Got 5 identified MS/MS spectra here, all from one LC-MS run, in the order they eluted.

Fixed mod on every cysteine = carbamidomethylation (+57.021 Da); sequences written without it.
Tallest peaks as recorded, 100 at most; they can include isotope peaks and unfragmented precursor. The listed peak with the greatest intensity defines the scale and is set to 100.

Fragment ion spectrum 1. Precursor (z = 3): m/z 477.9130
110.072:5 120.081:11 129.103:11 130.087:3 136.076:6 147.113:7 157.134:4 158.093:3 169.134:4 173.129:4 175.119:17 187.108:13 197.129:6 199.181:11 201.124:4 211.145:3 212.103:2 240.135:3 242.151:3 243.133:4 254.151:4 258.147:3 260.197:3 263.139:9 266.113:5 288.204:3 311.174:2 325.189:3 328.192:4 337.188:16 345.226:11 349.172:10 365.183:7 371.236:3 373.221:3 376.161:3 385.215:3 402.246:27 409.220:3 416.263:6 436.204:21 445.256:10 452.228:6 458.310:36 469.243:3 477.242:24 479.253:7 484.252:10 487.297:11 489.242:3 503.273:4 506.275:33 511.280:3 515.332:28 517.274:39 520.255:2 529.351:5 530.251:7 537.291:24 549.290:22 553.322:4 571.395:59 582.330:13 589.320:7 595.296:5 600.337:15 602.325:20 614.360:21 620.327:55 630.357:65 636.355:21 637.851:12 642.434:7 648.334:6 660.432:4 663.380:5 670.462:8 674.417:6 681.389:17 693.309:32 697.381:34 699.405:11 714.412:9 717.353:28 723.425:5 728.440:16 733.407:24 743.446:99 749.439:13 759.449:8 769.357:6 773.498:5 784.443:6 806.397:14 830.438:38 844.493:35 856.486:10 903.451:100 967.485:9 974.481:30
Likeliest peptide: ILACAPLYHW[+31.9898]R
Chance of being right: 0.90
Lower-ranked matches: n/a
Identified fragments: imm H (110.072) | imm Y (136.076) | y1-NH3 (158.093) | y1 (175.119) | a2 (199.181) | y2-NH3 (376.161) | y6++ (452.228) | y3 (530.251) | y4 (693.309) | y5 (806.397) | y6 (903.451) | y7 (974.481)

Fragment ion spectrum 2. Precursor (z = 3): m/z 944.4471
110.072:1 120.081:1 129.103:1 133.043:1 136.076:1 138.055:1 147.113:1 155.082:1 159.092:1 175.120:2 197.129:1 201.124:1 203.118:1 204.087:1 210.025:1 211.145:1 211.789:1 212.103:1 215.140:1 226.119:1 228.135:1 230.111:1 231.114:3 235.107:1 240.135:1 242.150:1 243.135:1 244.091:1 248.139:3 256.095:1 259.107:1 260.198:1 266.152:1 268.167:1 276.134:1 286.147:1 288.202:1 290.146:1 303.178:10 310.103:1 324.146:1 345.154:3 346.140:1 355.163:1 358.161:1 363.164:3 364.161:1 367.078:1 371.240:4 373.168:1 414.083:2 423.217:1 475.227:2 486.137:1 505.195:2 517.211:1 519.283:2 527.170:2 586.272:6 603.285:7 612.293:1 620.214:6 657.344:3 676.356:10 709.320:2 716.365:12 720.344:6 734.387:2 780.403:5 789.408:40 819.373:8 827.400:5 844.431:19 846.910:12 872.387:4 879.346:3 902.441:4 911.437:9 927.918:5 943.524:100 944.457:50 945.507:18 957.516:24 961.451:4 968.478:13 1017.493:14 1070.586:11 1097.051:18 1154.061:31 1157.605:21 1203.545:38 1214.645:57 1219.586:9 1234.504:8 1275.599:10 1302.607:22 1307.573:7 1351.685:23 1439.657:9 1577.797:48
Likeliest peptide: QFSCN[+0.9840]GTVIEDPEHGSIIQLQGDQR isolated at M+2
Chance of being right: 0.90
Lower-ranked matches: n/a
Identified fragments: imm H (110.072) | imm F (120.081) | imm C(cam) (133.043) | y1 (175.120) | internal-TV (201.124) | internal-IE-CO (215.140) | internal-FS (235.107) | internal-IQ (242.150) | internal-IE (243.135) | internal-DQ (244.091) | a2 (248.139) | b2-NH3 (259.107) | b2 (276.134) | y2-NH3 (286.147) | y2 (303.178) | b3-H2O (345.154) | b3-NH3 (346.140) | internal-IED (358.161) | b3 (363.164) | internal-PEH (364.161) | internal-N[+0.9840]GTV (373.168) | y4 (475.227) | b4-H2O (505.195) | y5 (603.285) | b5-H2O (620.214) | y12++ (676.356) | y6 (716.365) | y14-H2O++ (780.403) | y14++ (789.408) | y7-NH3 (827.400) | y7 (844.431) | y15++ (846.910) | y16-H2O++ (902.441) | y16++ (911.437) | b17-H2O++ (927.918) | y8 (957.516) | y9 (1070.586) | y21++ (1154.061) | y10 (1157.605) | y11 (1214.645) | b11-H2O (1234.504) | y12 (1351.685) | y14 (1577.797)

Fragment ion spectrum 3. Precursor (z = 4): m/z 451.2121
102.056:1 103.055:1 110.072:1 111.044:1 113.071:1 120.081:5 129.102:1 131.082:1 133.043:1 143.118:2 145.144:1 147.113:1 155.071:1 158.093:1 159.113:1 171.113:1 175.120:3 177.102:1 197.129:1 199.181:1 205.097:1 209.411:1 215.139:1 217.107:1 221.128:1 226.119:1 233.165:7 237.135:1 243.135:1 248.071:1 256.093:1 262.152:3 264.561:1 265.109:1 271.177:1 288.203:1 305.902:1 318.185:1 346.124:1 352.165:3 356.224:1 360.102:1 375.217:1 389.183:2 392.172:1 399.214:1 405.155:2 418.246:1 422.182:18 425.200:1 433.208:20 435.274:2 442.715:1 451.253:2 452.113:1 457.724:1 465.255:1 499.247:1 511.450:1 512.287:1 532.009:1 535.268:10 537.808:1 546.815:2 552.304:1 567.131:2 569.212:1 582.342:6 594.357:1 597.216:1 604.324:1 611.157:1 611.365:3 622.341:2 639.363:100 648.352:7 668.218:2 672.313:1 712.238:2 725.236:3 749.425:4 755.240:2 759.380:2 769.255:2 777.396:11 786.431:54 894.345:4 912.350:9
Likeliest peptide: GLGTDEDSLIEIICSR and an aluminium ion in place of three protons (+23.958 Da), position not fixed by the fragments
Chance of being right: 0.90
Lower-ranked matches: n/a
Identified fragments: imm E (102.056) | imm C(cam) (133.043) | a2 (143.118) | y1-NH3 (158.093) | b2 (171.113) | y1 (175.120) | y2 (262.152) | y3-NH3 (405.155) | y3 (422.182) | y4 (535.268) | b6 (597.216) | y5 (648.352) | b7 (712.238) | y6-H2O (759.380) | y6 (777.396) | b9-H2O (894.345) | b9 (912.350)

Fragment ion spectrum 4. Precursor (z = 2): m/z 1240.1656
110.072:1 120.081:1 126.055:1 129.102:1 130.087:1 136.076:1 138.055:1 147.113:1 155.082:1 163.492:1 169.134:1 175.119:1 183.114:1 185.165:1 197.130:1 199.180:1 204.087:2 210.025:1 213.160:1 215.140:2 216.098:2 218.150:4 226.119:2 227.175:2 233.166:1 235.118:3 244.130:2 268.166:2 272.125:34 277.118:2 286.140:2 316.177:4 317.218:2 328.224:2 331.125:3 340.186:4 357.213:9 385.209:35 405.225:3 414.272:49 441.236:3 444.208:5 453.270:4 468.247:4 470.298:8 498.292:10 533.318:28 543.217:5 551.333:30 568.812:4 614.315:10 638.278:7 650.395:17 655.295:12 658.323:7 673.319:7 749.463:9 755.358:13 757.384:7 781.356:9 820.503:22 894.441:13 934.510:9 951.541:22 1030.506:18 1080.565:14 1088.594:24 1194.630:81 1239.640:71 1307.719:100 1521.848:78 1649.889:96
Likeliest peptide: GDVLITNDGATILNEMAVVHPVAK isolated at M+2
Chance of being right: 0.98
Lower-ranked matches: n/a
Identified fragments: imm H (110.072) | y1-H2O (129.102) | y1-NH3 (130.087) | y1 (147.113) | internal-PV-CO (169.134) | internal-VL-CO (185.165) | internal-PV (197.130) | internal-LI-CO (199.180) | internal-VL (213.160) | internal-IT (215.140) | internal-TN (216.098) | y2 (218.150) | internal-LI (227.175) | internal-HP (235.118) | a3 (244.130) | internal-PVA (268.166) | b3 (272.125) | y3 (317.218) | internal-LIT (328.224) | internal-TND (331.125) | a4 (357.213) | b4 (385.209) | internal-HPVA (405.225) | y4 (414.272) | internal-ITND (444.208) | a5 (470.298) | b5 (498.292) | y5 (551.333) | y6 (650.395) | y7 (749.463) | y8 (820.503) | y9-NH3 (934.510) | y9 (951.541) | y11 (1194.630) | y12 (1307.719) | y14 (1521.848) | y16 (1649.889)

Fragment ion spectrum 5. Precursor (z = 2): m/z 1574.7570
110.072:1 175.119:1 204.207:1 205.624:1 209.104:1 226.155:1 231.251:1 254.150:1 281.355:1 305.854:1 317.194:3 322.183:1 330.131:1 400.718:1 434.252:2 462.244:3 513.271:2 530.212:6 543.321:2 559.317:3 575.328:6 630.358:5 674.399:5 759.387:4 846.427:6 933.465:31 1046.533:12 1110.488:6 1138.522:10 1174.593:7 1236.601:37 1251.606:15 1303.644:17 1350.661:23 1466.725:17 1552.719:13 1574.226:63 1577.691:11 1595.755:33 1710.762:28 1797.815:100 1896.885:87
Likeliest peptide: ADVDEFPGVAHLVSDEYEQISSEALEAAR isolated at M+1
Chance of being right: 0.99
Lower-ranked matches: n/a
Identified fragments: imm H (110.072) | y1 (175.119) | internal-AH (209.104) | internal-PGV (254.150) | y3 (317.194) | internal-DVD (330.131) | internal-PGVAH (462.244) | b5 (530.212) | y5 (559.317) | internal-PGVAHL (575.328) | y6 (630.358) | y7 (759.387) | y8 (846.427) | y9 (933.465) | y10 (1046.533) | b11 (1138.522) | y11 (1174.593) | b12 (1251.606) | y12 (1303.644) | b13 (1350.661) | y13 (1466.725) | b15 (1552.719) | y14 (1595.755) | y15 (1710.762) | y16 (1797.815) | y17 (1896.885)

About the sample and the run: Organisms in this study: Homo sapiens and Toxoplasma gondii RH. Infected human fibroblasts were lysed in cell lysis buffer. Proteins were stacked on a NuPAGE gel and digested in-gel with trypsin. NanoLC-MS/MS used a 200 cm µPAC column, a 360-min gradient and a Q Exactive HF. Sample conditions: strain: RH AP2XII-1 mAID / AP2XI-2 mAID; material: infected human foreskin fibroblast cells; genotype: AP2XII-1 and AP2XI-2 conditional double knockdown (auxin-inducible degron); treatment: indole-3-acetic acid (AP2 depletion); time: 48 h; medium: DMEM with 10% fetal bovine serum. The peptides come from proteins digested with trypsin. Source instrument: Q Exactive HF.